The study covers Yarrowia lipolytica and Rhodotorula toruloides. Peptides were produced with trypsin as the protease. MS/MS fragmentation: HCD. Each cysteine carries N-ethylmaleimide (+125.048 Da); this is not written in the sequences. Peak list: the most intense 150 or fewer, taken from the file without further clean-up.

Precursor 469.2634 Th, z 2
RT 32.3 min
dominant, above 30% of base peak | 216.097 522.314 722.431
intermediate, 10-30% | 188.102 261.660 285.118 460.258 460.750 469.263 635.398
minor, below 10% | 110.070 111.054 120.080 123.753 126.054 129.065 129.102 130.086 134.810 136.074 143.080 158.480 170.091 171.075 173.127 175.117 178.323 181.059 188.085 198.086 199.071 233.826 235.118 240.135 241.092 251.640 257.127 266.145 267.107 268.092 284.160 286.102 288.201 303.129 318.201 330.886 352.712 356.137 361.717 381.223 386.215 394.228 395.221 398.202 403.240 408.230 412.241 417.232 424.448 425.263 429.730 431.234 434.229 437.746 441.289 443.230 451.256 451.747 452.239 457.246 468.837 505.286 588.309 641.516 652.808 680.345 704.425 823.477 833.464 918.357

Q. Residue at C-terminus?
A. Arginine, R.

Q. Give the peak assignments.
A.
| m/z | ion |
|---|---|
| 175.117 | y(1) |
| 288.201 | y(2) |
| 425.263 | y(3) |
| 522.314 | y(4) |
| 261.660 | y(4)++ |
| 635.398 | y(5) |
| 318.201 | y(5)++ |
| 722.431 | y(6) |
| 361.717 | y(6)++ |
| 823.477 | y(7) |
| 412.241 | y(7)++ |
| 216.097 | b(2) |
| 303.129 | b(3) |
| 408.230 | y(3)-NH3 |
| 505.286 | y(4)-NH3 |
| 704.425 | y(6)-H2O |
| 352.712 | y(6)-H2O++ |
| 403.240 | y(7)-H2O++ |
| 198.086 | b(2)-H2O |
| 199.071 | b(2)-NH3 |
| 285.118 | b(3)-H2O |
| 286.102 | b(3)-NH3 |
| 398.202 | b(4)-H2O |
| 188.102 | a(2) |
| 460.258 | parent-H2O++ |
| 460.750 | parent-NH3++ |
| 469.263 | parent++ |
| 235.118 | int PH |
| 110.070 | H immonium |

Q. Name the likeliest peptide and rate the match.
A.
* NTSLPHLR - 99%